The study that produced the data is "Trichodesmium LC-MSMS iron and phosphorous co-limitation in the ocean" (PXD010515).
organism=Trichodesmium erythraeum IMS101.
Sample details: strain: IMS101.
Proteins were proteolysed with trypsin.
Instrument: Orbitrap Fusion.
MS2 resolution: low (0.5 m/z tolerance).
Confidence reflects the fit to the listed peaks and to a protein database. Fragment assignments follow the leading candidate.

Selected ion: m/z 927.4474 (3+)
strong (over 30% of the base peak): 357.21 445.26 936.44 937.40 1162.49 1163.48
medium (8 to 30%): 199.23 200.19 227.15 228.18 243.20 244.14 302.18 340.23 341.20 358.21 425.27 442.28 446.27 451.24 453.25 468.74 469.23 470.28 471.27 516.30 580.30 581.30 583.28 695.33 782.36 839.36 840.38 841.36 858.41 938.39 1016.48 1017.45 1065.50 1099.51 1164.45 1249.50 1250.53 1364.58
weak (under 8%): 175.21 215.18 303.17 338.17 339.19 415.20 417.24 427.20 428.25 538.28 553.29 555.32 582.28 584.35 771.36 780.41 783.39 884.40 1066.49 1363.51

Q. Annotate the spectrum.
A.
175.21 y1+ +R
338.17 y2+ +Y
451.24 y3+ +L
580.30 y4+ +E
695.33 y5+ +D
782.36 y6+ +S
839.36 y7+ +G
936.44 y8+ +P
468.74 y8++
1065.50 y9+ +E
1162.49 y10+ +P
1249.50 y11+ +S
1363.51 y12+ +N
1099.51 y20++
243.20 b2+ +IE
357.21 b3+ +N
470.28 b4+ +L
583.28 b5+ +I
884.40 b8+ +TEA
858.41 b16++
453.25 b4-NH3+
215.18 a2+
442.28 a4+
555.32 a5+
358.21 b3+ 13C
471.27 b4+ 13C
581.30 y4+ 13C
783.39 y6+ 13C
937.40 y8+ 13C
1066.49 y9+ 13C
1163.48 y10+ 13C
1250.53 y11+ 13C

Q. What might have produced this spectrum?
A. IENLITEAVDFATNSPEPGSDELYR (99%)